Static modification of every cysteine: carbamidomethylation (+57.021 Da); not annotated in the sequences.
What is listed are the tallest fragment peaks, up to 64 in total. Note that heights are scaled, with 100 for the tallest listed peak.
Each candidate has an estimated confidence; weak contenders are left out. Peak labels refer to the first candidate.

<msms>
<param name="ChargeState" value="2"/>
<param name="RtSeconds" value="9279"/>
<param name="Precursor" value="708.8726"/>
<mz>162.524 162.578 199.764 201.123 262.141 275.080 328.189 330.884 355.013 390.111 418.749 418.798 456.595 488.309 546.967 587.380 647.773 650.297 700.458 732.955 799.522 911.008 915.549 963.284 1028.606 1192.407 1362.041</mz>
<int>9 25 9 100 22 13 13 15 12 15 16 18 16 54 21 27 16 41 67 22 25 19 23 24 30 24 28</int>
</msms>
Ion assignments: {"262.14": "y2 +DK", "488.31": "y4 +LL", "587.38": "y5 +V", "700.46": "y6 +L", "799.52": "y7 +V", "1028.61": "y9 +ND", "201.12": "a2", "275.08": "int(CN)", "328.19": "int(DVL)", "390.11": "int(CND)"}
Call: DICNDVLVLLDK
Estimated confidence: very high, 99%
Mods: only the fixed ones; Formula: C61H105N15O21S; Calculated mass: 1415.7330 Da; Matched intensity: 52%; Bond coverage: 6 of 11; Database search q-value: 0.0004; Source protein: 14-3-3 protein beta/alpha-A-like (LOC113059726, A0A6P6LKF9); Observed mass: 1415.731 Da; Order not shown by the fragments: D1-C3, N4-D5, D11-K12

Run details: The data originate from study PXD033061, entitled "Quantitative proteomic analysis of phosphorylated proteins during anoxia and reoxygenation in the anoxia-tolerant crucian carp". The sample comes from Carassius carassius. The sample: material: brain; extract: phosphopeptides (TiO2 enrichment). Cleaved with trypsin. The experiment used Q Exactive as its mass spectrometer.